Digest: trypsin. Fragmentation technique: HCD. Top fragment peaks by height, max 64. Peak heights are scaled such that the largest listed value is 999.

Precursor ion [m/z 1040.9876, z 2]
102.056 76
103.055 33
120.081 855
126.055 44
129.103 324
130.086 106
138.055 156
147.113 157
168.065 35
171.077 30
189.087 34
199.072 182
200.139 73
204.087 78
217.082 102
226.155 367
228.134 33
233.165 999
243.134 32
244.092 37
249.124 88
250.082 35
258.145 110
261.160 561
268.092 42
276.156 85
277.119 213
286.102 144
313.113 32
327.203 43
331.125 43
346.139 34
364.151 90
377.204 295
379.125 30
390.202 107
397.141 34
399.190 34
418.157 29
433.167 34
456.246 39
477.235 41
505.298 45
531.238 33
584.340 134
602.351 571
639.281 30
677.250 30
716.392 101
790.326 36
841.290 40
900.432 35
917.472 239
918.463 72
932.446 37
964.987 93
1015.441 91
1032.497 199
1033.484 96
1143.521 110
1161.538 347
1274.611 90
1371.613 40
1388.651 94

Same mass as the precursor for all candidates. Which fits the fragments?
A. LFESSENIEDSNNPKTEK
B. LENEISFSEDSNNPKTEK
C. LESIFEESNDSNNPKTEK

LFESSENIEDSNNPKTEK (A). Matched b and y ions by option: 13 for A, 10 for B and 9 for C.

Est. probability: 99%
Fragment matches:
102.056  E immonium
120.081  F immonium
129.103  y1-H2O
130.086  y1-NH3
147.113  y1
189.087  int. ES-CO
199.072  int. ES-H2O
200.139  int. NI-CO
217.082  int. ES
226.155  int. PK
228.134  int. NI
233.165  a2
243.134  int. IE
244.092  int. EN
249.124  int. FE-CO
258.145  y2-H2O
261.160  b2
276.156  y2
277.119  int. FE
313.113  int. SEN-H2O
327.203  int. PKT
331.125  int. SEN
346.139  int. FES-H2O
364.151  int. FES
377.204  y3
390.202  b3
418.157  int. SSEN
456.246  int. PKTE
477.235  b4
505.298  y4
584.340  y5-H2O
602.351  y5
716.392  y6
790.326  b7-NH3
917.472  y8
1032.497  y9
1143.521  y10-H2O
1161.538  y10
1274.611  y11